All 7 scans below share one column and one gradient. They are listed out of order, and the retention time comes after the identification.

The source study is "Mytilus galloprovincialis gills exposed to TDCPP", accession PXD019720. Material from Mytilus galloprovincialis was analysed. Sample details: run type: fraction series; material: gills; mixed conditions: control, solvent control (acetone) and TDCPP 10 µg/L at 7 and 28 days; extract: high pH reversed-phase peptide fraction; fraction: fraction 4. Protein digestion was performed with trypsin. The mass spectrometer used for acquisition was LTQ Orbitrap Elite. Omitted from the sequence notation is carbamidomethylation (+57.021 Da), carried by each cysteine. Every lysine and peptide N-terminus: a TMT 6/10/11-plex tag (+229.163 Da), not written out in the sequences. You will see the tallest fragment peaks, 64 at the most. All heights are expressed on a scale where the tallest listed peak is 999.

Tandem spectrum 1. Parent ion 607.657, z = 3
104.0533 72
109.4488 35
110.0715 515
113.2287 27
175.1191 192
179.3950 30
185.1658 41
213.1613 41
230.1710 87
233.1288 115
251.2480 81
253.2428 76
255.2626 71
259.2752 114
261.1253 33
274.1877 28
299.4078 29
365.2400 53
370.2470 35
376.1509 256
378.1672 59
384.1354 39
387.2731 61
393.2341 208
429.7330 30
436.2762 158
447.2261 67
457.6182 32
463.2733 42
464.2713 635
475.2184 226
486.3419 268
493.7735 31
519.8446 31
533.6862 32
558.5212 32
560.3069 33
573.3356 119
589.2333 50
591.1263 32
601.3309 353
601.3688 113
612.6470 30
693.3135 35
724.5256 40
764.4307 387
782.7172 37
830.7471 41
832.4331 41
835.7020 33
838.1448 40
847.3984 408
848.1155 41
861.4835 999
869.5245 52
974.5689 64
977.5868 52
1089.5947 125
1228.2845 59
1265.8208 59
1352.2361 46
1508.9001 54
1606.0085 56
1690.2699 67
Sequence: YAHMDIPYDVIVR (0.99)
Labelled peaks:
104.0533 72 Imm-M
109.4488 35 n/a
110.0715 515 Imm-H
113.2287 27 n/a
175.1191 192 y1
179.3950 30 n/a
185.1658 41 int. VI-CO
213.1613 41 int. VI
230.1710 87 whole tag
233.1288 115 int. PY-CO
251.2480 81 n/a
253.2428 76 n/a
255.2626 71 n/a
259.2752 114 n/a
261.1253 33 int. PY
274.1877 28 y2
299.4078 29 n/a
365.2400 53 a1
370.2470 35 y3-NH3
376.1509 256 int. PYD
378.1672 59 int. YDV
384.1354 39 int. HMD
387.2731 61 y3
393.2341 208 b1
429.7330 30 n/a
436.2762 158 a2
447.2261 67 n/a
457.6182 32 n/a
463.2733 42 n/a
464.2713 635 b2
475.2184 226 int. PYDV
486.3419 268 y4
493.7735 31 n/a
519.8446 31 n/a
533.6862 32 n/a
558.5212 32 n/a
560.3069 33 n/a
573.3356 119 a3
589.2333 50 n/a
591.1263 32 n/a
601.3309 353 b3
601.3688 113 y5
612.6470 30 n/a
693.3135 35 n/a
724.5256 40 n/a
764.4307 387 y6
782.7172 37 n/a
830.7471 41 n/a
832.4331 41 n/a
835.7020 33 n/a
838.1448 40 n/a
847.3984 408 b5
848.1155 41 n/a
861.4835 999 y7
869.5245 52 n/a
974.5689 64 y8
977.5868 52 n/a
1089.5947 125 y9
1228.2845 59 n/a
1265.8208 59 n/a
1352.2361 46 n/a
1508.9001 54 n/a
1606.0085 56 n/a
1690.2699 67 n/a
RT (min): 141.0

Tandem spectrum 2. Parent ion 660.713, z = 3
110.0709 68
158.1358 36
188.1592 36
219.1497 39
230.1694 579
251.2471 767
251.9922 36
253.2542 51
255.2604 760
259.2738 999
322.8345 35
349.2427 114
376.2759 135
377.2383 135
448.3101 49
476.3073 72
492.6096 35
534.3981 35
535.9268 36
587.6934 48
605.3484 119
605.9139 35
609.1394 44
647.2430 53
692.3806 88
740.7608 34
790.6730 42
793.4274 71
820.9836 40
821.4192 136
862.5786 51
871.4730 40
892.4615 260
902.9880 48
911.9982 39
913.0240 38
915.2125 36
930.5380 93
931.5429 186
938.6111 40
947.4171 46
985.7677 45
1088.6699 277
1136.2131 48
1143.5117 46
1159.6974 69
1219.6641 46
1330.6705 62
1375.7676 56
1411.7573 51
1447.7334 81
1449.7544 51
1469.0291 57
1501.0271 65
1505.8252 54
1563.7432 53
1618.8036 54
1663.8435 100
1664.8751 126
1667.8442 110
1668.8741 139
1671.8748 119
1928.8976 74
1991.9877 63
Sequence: FVESEAPEKEK (0.99)
Labelled peaks:
110.0709 68 n/a
158.1358 36 n/a
188.1592 36 n/a
219.1497 39 n/a
230.1694 579 whole tag
251.2471 767 n/a
251.9922 36 n/a
253.2542 51 n/a
255.2604 760 n/a
259.2738 999 n/a
322.8345 35 n/a
349.2427 114 a1
376.2759 135 y1
377.2383 135 b1
448.3101 49 a2
476.3073 72 b2
492.6096 35 n/a
534.3981 35 n/a
535.9268 36 n/a
587.6934 48 n/a
605.3484 119 b3
605.9139 35 n/a
609.1394 44 n/a
647.2430 53 n/a
692.3806 88 b4
740.7608 34 n/a
790.6730 42 n/a
793.4274 71 a5
820.9836 40 n/a
821.4192 136 b5
862.5786 51 y3
871.4730 40 n/a
892.4615 260 b6
902.9880 48 n/a
911.9982 39 n/a
913.0240 38 n/a
915.2125 36 n/a
930.5380 93 n/a
931.5429 186 n/a
938.6111 40 n/a
947.4171 46 n/a
985.7677 45 n/a
1088.6699 277 y5
1136.2131 48 n/a
1143.5117 46 n/a
1159.6974 69 y6
1219.6641 46 n/a
1330.6705 62 n/a
1375.7676 56 y8
1411.7573 51 n/a
1447.7334 81 n/a
1449.7544 51 n/a
1469.0291 57 n/a
1501.0271 65 n/a
1505.8252 54 n/a
1563.7432 53 n/a
1618.8036 54 n/a
1663.8435 100 n/a
1664.8751 126 n/a
1667.8442 110 n/a
1668.8741 139 n/a
1671.8748 119 n/a
1928.8976 74 n/a
1991.9877 63 n/a
RT (min): 88.1

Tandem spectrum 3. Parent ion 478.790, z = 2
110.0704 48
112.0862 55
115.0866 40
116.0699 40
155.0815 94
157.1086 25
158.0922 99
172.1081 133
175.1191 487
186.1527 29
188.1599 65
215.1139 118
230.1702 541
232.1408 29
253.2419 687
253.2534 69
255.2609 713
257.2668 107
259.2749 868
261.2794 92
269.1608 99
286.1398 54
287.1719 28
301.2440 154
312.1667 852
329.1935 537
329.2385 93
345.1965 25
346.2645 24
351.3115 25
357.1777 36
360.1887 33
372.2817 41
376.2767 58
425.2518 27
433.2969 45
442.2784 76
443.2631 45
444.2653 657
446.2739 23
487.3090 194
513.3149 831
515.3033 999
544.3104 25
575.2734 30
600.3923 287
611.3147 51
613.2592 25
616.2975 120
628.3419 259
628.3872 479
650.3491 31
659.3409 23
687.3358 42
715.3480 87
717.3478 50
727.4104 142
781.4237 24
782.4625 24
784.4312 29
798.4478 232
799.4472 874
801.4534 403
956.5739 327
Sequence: VDAIPGR (0.99)
Labelled peaks:
110.0704 48 n/a
112.0862 55 Imm-R-NH3
115.0866 40 n/a
116.0699 40 n/a
155.0815 94 int. PG
157.1086 25 y1-H2O
158.0922 99 y1-NH3
172.1081 133 n/a
175.1191 487 y1
186.1527 29 n/a
188.1599 65 n/a
215.1139 118 y2-NH3
230.1702 541 whole tag
232.1408 29 y2
253.2419 687 n/a
253.2534 69 n/a
255.2609 713 n/a
257.2668 107 n/a
259.2749 868 n/a
261.2794 92 n/a
269.1608 99 n/a
286.1398 54 n/a
287.1719 28 n/a
301.2440 154 a1
312.1667 852 y3-NH3
329.1935 537 y3
329.2385 93 b1
345.1965 25 n/a
346.2645 24 n/a
351.3115 25 n/a
357.1777 36 n/a
360.1887 33 n/a
372.2817 41 n/a
376.2767 58 n/a
425.2518 27 y4-NH3
433.2969 45 n/a
442.2784 76 y4
443.2631 45 n/a
444.2653 657 b2
446.2739 23 n/a
487.3090 194 a3
513.3149 831 y5
515.3033 999 b3
544.3104 25 n/a
575.2734 30 n/a
600.3923 287 a4
611.3147 51 y6-NH3
613.2592 25 n/a
616.2975 120 n/a
628.3419 259 y6
628.3872 479 b4
650.3491 31 n/a
659.3409 23 n/a
687.3358 42 n/a
715.3480 87 n/a
717.3478 50 n/a
727.4104 142 n/a
781.4237 24 n/a
782.4625 24 b6
784.4312 29 n/a
798.4478 232 n/a
799.4472 874 n/a
801.4534 403 n/a
956.5739 327 precursor
RT (min): 73.5

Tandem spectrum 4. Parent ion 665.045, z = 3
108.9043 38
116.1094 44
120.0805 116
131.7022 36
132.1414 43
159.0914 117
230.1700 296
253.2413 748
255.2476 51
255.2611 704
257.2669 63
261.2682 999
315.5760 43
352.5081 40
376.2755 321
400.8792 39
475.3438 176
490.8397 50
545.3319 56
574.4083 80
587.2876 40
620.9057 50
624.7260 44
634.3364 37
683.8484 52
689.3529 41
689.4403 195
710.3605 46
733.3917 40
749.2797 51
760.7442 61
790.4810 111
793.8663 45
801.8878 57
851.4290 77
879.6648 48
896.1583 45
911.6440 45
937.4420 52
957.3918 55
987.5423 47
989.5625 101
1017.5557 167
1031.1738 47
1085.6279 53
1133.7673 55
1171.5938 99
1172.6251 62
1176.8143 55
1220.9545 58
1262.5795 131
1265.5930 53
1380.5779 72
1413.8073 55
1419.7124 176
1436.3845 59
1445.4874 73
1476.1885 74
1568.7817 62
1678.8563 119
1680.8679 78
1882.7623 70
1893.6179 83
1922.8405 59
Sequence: KDEGEWTDVVK (0.99)
Labelled peaks:
108.9043 38 n/a
116.1094 44 n/a
120.0805 116 n/a
131.7022 36 n/a
132.1414 43 n/a
159.0914 117 Imm-W
230.1700 296 whole tag
253.2413 748 n/a
255.2476 51 n/a
255.2611 704 n/a
257.2669 63 n/a
261.2682 999 n/a
315.5760 43 n/a
352.5081 40 n/a
376.2755 321 y1
400.8792 39 n/a
475.3438 176 y2
490.8397 50 n/a
545.3319 56 n/a
574.4083 80 y3
587.2876 40 n/a
620.9057 50 n/a
624.7260 44 n/a
634.3364 37 n/a
683.8484 52 n/a
689.3529 41 n/a
689.4403 195 y4
710.3605 46 b8²⁺
733.3917 40 n/a
749.2797 51 n/a
760.7442 61 n/a
790.4810 111 y5
793.8663 45 n/a
801.8878 57 n/a
851.4290 77 n/a
879.6648 48 n/a
896.1583 45 n/a
911.6440 45 n/a
937.4420 52 n/a
957.3918 55 n/a
987.5423 47 n/a
989.5625 101 a5
1017.5557 167 b5
1031.1738 47 n/a
1085.6279 53 n/a
1133.7673 55 n/a
1171.5938 99 n/a
1172.6251 62 n/a
1176.8143 55 n/a
1220.9545 58 n/a
1262.5795 131 n/a
1265.5930 53 n/a
1380.5779 72 n/a
1413.8073 55 n/a
1419.7124 176 b8
1436.3845 59 n/a
1445.4874 73 n/a
1476.1885 74 n/a
1568.7817 62 n/a
1678.8563 119 n/a
1680.8679 78 n/a
1882.7623 70 n/a
1893.6179 83 n/a
1922.8405 59 n/a
RT (min): 110.9

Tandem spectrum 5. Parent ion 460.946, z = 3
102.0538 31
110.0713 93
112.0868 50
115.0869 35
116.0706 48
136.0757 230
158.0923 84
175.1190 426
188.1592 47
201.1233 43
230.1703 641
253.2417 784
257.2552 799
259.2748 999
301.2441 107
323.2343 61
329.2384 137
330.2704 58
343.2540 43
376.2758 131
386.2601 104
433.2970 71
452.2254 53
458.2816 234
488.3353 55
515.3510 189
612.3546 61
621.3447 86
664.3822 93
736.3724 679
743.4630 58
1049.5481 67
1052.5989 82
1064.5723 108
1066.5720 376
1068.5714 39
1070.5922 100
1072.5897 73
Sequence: VEYDIKR (0.95)
Labelled peaks:
102.0538 31 Imm-E
110.0713 93 n/a
112.0868 50 Imm-R-NH3
115.0869 35 n/a
116.0706 48 n/a
136.0757 230 Imm-Y
158.0923 84 y1-NH3
175.1190 426 y1
188.1592 47 n/a
201.1233 43 n/a
230.1703 641 whole tag
253.2417 784 n/a
257.2552 799 n/a
259.2748 999 n/a
301.2441 107 a1
323.2343 61 y3²⁺
329.2384 137 b1
330.2704 58 n/a
343.2540 43 n/a
376.2758 131 n/a
386.2601 104 n/a
433.2970 71 n/a
452.2254 53 n/a
458.2816 234 b2
488.3353 55 n/a
515.3510 189 y2-NH3
612.3546 61 n/a
621.3447 86 b3
664.3822 93 n/a
736.3724 679 b4
743.4630 58 y4-NH3
1049.5481 67 n/a
1052.5989 82 y6
1064.5723 108 n/a
1066.5720 376 n/a
1068.5714 39 n/a
1070.5922 100 n/a
1072.5897 73 n/a
RT (min): 76.7

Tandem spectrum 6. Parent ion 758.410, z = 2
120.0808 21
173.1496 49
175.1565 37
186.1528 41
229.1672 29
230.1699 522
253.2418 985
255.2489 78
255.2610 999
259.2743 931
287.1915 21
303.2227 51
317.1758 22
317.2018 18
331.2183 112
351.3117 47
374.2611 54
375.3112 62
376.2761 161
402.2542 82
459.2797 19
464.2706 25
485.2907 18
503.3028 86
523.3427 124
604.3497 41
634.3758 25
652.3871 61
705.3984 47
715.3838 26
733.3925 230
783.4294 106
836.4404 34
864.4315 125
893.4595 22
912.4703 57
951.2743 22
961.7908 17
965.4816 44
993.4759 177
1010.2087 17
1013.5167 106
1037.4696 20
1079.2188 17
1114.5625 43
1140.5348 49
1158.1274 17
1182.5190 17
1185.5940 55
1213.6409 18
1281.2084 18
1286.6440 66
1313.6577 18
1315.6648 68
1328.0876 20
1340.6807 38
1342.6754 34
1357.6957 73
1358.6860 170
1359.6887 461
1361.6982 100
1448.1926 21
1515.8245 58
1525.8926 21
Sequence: TATTEMEFK (0.99)
Labelled peaks:
120.0808 21 Imm-F
173.1496 49 n/a
175.1565 37 n/a
186.1528 41 n/a
229.1672 29 n/a
230.1699 522 whole tag
253.2418 985 n/a
255.2489 78 n/a
255.2610 999 n/a
259.2743 931 n/a
287.1915 21 n/a
303.2227 51 a1
317.1758 22 n/a
317.2018 18 n/a
331.2183 112 b1
351.3117 47 n/a
374.2611 54 a2
375.3112 62 n/a
376.2761 161 y1
402.2542 82 b2
459.2797 19 n/a
464.2706 25 n/a
485.2907 18 b3-H2O
503.3028 86 b3
523.3427 124 y2
604.3497 41 b4
634.3758 25 y3-H2O
652.3871 61 y3
705.3984 47 a5
715.3838 26 b5-H2O
733.3925 230 b5
783.4294 106 y4
836.4404 34 a6
864.4315 125 b6
893.4595 22 n/a
912.4703 57 y5
951.2743 22 n/a
961.7908 17 n/a
965.4816 44 a7
993.4759 177 b7
1010.2087 17 n/a
1013.5167 106 y6
1037.4696 20 n/a
1079.2188 17 n/a
1114.5625 43 y7
1140.5348 49 b8
1158.1274 17 n/a
1182.5190 17 n/a
1185.5940 55 y8
1213.6409 18 n/a
1281.2084 18 n/a
1286.6440 66 n/a
1313.6577 18 n/a
1315.6648 68 n/a
1328.0876 20 n/a
1340.6807 38 n/a
1342.6754 34 n/a
1357.6957 73 n/a
1358.6860 170 n/a
1359.6887 461 n/a
1361.6982 100 n/a
1448.1926 21 n/a
1515.8245 58 n/a
1525.8926 21 n/a
RT (min): 102.0

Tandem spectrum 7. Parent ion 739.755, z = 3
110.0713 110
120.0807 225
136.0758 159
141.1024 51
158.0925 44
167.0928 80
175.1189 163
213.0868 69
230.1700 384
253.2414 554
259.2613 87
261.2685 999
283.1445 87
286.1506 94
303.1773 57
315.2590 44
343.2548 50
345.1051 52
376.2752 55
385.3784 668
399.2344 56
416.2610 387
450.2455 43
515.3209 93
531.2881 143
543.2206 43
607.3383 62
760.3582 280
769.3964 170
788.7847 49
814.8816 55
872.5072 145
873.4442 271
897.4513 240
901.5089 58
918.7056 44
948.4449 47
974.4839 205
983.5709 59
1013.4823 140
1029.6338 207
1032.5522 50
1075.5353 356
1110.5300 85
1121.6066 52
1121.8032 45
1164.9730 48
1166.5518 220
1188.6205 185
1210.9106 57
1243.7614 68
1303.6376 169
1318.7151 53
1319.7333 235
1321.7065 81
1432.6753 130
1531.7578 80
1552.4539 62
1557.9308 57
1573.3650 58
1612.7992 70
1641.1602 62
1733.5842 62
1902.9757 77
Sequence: KVVEDITTINDDIGAR (0.99)
Labelled peaks:
110.0713 110 n/a
120.0807 225 n/a
136.0758 159 n/a
141.1024 51 n/a
158.0925 44 y1-NH3
167.0928 80 n/a
175.1189 163 y1
213.0868 69 n/a
230.1700 384 whole tag
253.2414 554 n/a
259.2613 87 n/a
261.2685 999 n/a
283.1445 87 n/a
286.1506 94 y3-NH3
303.1773 57 y3
315.2590 44 n/a
343.2548 50 n/a
345.1051 52 int. NDD
376.2752 55 n/a
385.3784 668 n/a
399.2344 56 y4-NH3
416.2610 387 y4
450.2455 43 n/a
515.3209 93 b5²⁺
531.2881 143 y5
543.2206 43 n/a
607.3383 62 n/a
760.3582 280 y7
769.3964 170 n/a
788.7847 49 n/a
814.8816 55 n/a
872.5072 145 n/a
873.4442 271 y8
897.4513 240 n/a
901.5089 58 n/a
918.7056 44 n/a
948.4449 47 n/a
974.4839 205 y9
983.5709 59 n/a
1013.4823 140 n/a
1029.6338 207 b5
1032.5522 50 n/a
1075.5353 356 y10
1110.5300 85 n/a
1121.6066 52 n/a
1121.8032 45 n/a
1164.9730 48 n/a
1166.5518 220 n/a
1188.6205 185 y11
1210.9106 57 n/a
1243.7614 68 b7
1303.6376 169 y12
1318.7151 53 n/a
1319.7333 235 n/a
1321.7065 81 n/a
1432.6753 130 n/a
1531.7578 80 y14
1552.4539 62 n/a
1557.9308 57 n/a
1573.3650 58 n/a
1612.7992 70 n/a
1641.1602 62 n/a
1733.5842 62 n/a
1902.9757 77 n/a
RT (min): 132.5